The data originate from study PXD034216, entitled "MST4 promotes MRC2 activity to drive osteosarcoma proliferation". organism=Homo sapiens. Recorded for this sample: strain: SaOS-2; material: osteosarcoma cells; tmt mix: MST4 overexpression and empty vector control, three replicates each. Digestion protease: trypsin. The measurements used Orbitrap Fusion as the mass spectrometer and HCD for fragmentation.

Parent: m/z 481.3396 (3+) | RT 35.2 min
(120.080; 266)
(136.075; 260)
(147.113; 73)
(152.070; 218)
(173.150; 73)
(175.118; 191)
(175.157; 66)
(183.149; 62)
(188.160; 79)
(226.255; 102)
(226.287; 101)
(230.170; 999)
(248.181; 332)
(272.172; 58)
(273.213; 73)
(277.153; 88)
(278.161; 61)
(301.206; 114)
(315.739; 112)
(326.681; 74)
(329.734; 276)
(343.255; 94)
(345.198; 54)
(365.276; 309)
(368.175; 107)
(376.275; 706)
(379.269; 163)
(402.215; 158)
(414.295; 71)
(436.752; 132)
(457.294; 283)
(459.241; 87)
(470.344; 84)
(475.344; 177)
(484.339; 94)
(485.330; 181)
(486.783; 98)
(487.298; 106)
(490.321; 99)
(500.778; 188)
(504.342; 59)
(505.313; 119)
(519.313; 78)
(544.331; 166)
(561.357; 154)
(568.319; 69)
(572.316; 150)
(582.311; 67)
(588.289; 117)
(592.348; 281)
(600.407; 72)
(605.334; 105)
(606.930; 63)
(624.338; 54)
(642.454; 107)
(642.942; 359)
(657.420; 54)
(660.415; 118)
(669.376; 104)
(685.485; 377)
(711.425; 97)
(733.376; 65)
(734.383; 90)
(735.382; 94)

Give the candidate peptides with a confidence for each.
[+229.1629]-AK[+229.1629]VPIVK[+229.1629] (confident, 99%)

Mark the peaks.
230.170: tag ion, 273.213: a1, 301.206: b1, 329.734: b2^2+, 376.275: y1, 379.269: b3^2+, 475.344: y2, 484.339: b5^2+, 685.485: y4

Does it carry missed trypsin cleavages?
missed=1; after K2.

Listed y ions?
y1, y2 and y4.

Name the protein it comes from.
Terminal uridylyltransferase 7 (TUT7, Q5VYS8), residues 1102 to 1108; it is shared, with other genes numbering 2.